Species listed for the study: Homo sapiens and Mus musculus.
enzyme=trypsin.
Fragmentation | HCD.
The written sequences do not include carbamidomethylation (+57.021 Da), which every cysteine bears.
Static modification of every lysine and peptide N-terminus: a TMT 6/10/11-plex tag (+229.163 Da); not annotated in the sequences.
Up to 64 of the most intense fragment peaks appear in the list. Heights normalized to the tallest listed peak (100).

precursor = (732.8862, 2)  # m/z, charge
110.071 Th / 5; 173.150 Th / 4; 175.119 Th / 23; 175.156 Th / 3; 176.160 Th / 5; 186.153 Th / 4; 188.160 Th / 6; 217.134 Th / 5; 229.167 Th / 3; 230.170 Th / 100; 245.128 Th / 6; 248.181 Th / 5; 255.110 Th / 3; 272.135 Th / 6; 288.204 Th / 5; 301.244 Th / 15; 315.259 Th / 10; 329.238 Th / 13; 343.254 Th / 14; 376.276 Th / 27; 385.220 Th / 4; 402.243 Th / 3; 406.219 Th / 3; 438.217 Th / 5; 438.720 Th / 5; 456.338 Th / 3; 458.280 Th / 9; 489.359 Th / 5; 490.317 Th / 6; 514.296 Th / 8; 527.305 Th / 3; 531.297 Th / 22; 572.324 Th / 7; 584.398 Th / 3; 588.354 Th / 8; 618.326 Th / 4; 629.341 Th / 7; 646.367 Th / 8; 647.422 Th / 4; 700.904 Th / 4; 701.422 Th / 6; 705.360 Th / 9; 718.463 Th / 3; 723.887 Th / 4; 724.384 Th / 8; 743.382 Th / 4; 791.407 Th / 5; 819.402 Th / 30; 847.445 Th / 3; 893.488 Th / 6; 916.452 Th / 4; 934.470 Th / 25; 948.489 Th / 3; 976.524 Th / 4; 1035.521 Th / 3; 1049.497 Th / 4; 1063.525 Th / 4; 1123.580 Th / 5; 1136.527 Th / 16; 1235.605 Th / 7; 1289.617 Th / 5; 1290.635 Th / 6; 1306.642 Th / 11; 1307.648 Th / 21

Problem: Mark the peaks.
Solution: y1 +R = 175.119; y3 +LN = 402.243; y5 +PF = 646.367; y7 +SN = 847.445; y8 +S = 934.470; y9 +D = 1049.497; y10 +S = 1136.527; b1 +V = 329.238; b3 +SD = 531.297; b4 +S = 618.326; b5 +S = 705.360; b6 +N = 819.402; b7 +P = 916.452; b8 +F = 1063.525; b10 +LN = 1290.635; y2-NH3 = 272.135; y3-NH3 = 385.220; y5-NH3 = 629.341; y6-NH3 = 743.382; a1 = 301.244; a6 = 791.407; a8 = 1035.521; parent-H2O^2 = 723.887; intact tag = 230.170

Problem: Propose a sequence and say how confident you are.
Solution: VSDSSNPFLNR - very high